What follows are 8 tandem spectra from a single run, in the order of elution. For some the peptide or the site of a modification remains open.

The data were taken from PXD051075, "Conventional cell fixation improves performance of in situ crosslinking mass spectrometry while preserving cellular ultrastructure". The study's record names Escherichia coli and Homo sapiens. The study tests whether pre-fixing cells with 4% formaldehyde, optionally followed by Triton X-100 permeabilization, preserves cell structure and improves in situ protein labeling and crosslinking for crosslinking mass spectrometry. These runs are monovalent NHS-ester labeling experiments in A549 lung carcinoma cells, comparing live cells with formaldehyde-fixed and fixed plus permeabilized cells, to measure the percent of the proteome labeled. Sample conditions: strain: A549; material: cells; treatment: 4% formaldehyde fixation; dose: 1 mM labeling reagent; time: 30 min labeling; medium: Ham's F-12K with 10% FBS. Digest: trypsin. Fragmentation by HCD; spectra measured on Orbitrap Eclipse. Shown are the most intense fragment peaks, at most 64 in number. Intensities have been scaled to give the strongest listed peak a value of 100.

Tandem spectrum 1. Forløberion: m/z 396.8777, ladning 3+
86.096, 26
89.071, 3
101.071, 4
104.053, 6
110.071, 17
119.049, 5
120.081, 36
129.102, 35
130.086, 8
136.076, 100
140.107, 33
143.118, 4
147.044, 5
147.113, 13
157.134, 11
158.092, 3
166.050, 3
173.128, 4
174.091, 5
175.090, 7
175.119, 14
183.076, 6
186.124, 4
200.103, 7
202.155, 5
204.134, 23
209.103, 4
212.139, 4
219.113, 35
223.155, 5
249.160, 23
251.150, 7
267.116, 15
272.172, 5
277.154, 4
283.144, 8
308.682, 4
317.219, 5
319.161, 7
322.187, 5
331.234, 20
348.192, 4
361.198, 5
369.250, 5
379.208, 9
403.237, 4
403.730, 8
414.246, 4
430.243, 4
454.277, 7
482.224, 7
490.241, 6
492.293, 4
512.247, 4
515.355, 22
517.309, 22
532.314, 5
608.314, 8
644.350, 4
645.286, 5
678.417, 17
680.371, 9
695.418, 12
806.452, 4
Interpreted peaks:
y1: 147.113
y2: 204.134
y3: 317.219
y4: 454.277
y6: 695.418
y1-H2O: 129.102
y1-NH3: 130.086
y2-H2O: 186.124
y7-NH3: 806.452
y7-NH3++: 403.730
a2: 267.116
int GK(prop)H: 379.208
int GK(prop)HI: 492.293
L/I immonium: 86.096
Q immonium: 101.071
M immonium: 104.053
H immonium: 110.071
Y immonium: 136.076
Match: YMAQGK(prop)HIGK [0.75]

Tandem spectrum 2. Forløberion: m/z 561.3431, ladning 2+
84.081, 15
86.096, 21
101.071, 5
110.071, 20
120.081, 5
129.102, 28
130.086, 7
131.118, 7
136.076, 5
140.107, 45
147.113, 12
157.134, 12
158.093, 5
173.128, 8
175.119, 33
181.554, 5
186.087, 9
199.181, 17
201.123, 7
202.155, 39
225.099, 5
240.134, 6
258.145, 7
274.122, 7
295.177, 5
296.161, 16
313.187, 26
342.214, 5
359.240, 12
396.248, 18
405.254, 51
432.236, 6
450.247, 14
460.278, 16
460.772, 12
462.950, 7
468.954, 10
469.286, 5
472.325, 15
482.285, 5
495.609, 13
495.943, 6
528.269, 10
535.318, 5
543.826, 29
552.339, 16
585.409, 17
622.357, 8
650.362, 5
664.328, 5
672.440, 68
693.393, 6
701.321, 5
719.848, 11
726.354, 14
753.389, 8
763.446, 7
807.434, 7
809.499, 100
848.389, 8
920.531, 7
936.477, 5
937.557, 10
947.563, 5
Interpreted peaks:
y1: 175.119
y2: 359.240
y3: 472.325
y4: 585.409
y5: 672.440
y6: 809.499
y6++: 405.254
y7: 937.557
y7++: 469.286
b2: 313.187
b3: 450.247
b5: 650.362
b6: 763.446
b7: 947.563
y1-NH3: 158.093
y2-NH3: 342.214
y6-H2O++: 396.248
y7-NH3: 920.531
y7-H2O++: 460.278
y7-NH3++: 460.772
b2-H2O: 295.177
b2-NH3: 296.161
b3-H2O: 432.236
a1: 157.134
precursor-H2O++: 552.339
int SL-CO: 173.128
int SL: 201.123
int HS: 225.099
L/I immonium: 86.096
Q immonium: 101.071
H immonium: 110.071
Match: K(prop)QHSLLK(prop)R [0.75]; or (prop)-KQHSLLK(prop)R [0.15]
The fragments leave the site open.

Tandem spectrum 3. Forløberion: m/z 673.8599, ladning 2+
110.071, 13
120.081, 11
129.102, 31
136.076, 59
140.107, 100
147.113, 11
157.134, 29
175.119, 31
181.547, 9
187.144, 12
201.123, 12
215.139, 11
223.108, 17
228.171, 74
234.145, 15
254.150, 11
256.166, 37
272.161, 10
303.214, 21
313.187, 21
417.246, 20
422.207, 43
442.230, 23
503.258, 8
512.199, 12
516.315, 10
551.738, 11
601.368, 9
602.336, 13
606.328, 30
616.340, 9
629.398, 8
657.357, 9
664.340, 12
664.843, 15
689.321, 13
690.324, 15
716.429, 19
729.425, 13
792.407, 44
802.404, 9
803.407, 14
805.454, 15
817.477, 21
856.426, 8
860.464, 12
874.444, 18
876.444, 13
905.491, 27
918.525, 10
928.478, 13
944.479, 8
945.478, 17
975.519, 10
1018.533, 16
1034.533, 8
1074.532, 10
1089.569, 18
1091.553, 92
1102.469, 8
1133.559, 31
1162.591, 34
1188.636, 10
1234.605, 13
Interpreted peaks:
y1: 147.113
y2: 234.145
y4: 422.207
y5: 606.328
y6: 792.407
y7: 905.491
y8: 1034.533
y9: 1091.553
y10: 1162.591
b2: 256.166
b3: 313.187
b4: 442.230
y1-H2O: 129.102
y9-NH3: 1074.532
a1: 157.134
a2: 228.171
Match: K(prop)AGEIWK(prop)GMSK [0.90]
Mods: propionylation on K1 and propionylation on K7
Chemical formula: C61H99N15O17S

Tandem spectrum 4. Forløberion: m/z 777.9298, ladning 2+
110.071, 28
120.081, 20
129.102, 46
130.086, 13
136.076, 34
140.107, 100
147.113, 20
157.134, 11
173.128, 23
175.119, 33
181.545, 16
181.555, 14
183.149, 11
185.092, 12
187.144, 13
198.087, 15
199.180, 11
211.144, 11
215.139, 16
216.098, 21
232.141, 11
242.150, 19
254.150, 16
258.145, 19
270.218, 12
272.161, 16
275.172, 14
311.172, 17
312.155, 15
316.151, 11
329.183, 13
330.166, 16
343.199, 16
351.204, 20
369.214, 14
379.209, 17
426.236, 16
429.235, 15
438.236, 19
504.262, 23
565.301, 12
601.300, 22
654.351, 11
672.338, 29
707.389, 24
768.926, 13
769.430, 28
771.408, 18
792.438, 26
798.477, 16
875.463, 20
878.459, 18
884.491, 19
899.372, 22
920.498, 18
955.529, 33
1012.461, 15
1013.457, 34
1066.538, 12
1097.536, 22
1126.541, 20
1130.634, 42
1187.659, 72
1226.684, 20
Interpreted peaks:
y1: 147.113
y2: 275.172
y3: 438.236
y4: 601.300
y5: 672.338
y6: 771.408
y7: 884.491
y8: 955.529
y10: 1226.684
b2: 216.098
b3: 329.183
y1-H2O: 129.102
y1-NH3: 130.086
y2-NH3: 258.145
b2-H2O: 198.087
b3-H2O: 311.172
b3-NH3: 312.155
b6-NH3: 654.351
precursor-H2O++: 768.926
int SK(prop)A: 343.199
Y immonium: 136.076
Match: QSISK(prop)ALVAYYQK [0.90]
Mods: propionylation on K5
Chemical formula: C72H115N17O21

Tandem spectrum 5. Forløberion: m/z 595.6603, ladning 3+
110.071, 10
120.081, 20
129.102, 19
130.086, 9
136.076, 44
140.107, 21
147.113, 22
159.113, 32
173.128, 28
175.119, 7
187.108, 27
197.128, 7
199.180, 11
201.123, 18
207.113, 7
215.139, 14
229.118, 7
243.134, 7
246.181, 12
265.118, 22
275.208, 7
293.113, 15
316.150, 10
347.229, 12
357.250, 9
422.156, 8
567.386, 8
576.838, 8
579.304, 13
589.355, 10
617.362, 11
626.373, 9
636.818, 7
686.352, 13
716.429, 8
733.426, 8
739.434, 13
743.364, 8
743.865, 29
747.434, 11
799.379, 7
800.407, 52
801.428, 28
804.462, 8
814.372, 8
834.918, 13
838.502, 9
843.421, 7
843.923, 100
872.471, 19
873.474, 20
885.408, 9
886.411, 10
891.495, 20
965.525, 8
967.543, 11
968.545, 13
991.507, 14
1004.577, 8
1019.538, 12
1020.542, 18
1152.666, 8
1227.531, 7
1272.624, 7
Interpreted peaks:
y1: 147.113
y2: 275.208
y6: 739.434
y7: 838.502
y8: 967.543
b2: 293.113
b3: 422.156
y1-H2O: 129.102
y1-NH3: 130.086
y10-NH3++: 617.362
a2: 265.118
int EVS: 316.150
Y immonium: 136.076
y8 iso1: 968.545
Match: YEEIVK(prop)EVSTYIKK [0.70]

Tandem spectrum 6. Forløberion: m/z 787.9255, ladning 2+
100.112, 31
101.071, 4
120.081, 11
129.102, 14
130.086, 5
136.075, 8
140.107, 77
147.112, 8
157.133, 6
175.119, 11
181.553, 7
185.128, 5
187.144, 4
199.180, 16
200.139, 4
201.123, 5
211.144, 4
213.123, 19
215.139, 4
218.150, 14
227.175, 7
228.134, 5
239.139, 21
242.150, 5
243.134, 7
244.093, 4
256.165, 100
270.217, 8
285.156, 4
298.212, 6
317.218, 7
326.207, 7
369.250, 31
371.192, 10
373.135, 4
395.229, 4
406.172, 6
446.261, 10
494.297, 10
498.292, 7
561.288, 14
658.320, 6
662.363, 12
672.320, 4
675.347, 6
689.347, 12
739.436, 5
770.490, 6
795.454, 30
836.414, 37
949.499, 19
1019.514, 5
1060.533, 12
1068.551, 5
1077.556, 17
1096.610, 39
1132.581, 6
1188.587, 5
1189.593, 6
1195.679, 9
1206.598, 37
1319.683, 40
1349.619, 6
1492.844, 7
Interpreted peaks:
y1: 147.112
y2: 218.150
y3: 317.218
y4: 446.261
y5: 561.288
y6: 689.347
y7: 836.414
y8: 949.499
y9: 1077.556
y10: 1206.598
y11: 1319.683
b2: 256.165
b3: 369.250
b4: 498.292
b6: 739.436
y1-H2O: 129.102
y1-NH3: 130.086
y2-H2O: 200.139
y2-NH3: 201.123
y6-NH3: 672.320
y9-NH3: 1060.533
y10-H2O: 1188.587
b2-NH3: 239.139
int LE-CO: 215.139
int QL: 242.150
int LE: 243.134
int QD: 244.093
int K(prop)L-CO: 270.217
int K(prop)L: 298.212
int LEQ: 371.192
int QDE: 373.135
Q immonium: 101.071
F immonium: 120.081
y10-H2O iso1: 1189.593
Match: AK(prop)LEQLFQDEVAK [0.90]
Mods: propionylation on K2
Chemical formula: C71H115N17O23

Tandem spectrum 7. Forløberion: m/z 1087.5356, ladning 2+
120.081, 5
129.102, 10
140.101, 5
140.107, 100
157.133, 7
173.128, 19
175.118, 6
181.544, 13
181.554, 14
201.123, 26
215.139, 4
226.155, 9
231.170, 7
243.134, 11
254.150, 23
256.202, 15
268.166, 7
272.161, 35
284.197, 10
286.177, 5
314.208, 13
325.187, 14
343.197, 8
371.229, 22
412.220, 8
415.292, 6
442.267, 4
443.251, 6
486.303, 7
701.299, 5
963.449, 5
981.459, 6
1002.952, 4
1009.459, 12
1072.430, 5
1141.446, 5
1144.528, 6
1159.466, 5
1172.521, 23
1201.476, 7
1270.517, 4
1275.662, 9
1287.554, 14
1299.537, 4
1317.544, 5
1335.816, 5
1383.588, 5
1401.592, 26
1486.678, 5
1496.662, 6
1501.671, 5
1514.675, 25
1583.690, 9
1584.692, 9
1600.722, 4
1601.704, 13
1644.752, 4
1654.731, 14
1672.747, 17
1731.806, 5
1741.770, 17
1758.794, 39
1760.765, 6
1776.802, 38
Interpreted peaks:
y2: 231.170
b2: 201.123
b3: 314.208
b4: 443.251
b9: 1009.459
b10: 1172.521
b14: 1600.722
b16: 1758.794
b12-NH3: 1383.588
b13-NH3: 1496.662
b14-NH3: 1583.690
b15-NH3: 1654.731
b16-NH3: 1741.770
b17-H2O++: 963.449
a2: 173.128
a9: 981.459
a10: 1144.528
int LSA-H2O: 254.150
int LSA: 272.161
b14-NH3 iso1: 1584.692
Match: SLLEGQEDHYNNLSASK(cam)VL [0.40]

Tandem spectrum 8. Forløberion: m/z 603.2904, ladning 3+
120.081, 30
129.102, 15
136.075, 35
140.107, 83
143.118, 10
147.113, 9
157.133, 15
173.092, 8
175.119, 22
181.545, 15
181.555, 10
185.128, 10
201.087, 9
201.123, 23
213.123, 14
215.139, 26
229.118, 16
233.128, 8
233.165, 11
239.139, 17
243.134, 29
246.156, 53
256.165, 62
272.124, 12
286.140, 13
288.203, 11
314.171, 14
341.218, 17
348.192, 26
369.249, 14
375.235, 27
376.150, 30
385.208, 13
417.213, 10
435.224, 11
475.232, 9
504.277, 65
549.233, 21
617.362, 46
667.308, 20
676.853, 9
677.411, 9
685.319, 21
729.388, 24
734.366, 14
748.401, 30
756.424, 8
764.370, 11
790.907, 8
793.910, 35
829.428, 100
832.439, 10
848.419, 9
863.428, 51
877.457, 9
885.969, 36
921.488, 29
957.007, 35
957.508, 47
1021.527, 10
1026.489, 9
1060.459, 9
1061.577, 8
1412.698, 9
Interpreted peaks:
y1: 175.119
y2: 288.203
y3: 375.235
y4: 504.277
y5: 617.362
y6: 748.401
y7: 863.428
y8: 1026.489
b2: 348.192
b3: 435.224
b5: 685.319
b8: 1060.459
b3-H2O: 417.213
b5-H2O: 667.308
int PYD: 376.150
Y immonium: 136.075
Match: YK(prop)SYSPYDMLESIR [0.85]
Mods: propionylation on K2
Chemical formula: C82H122N18O26S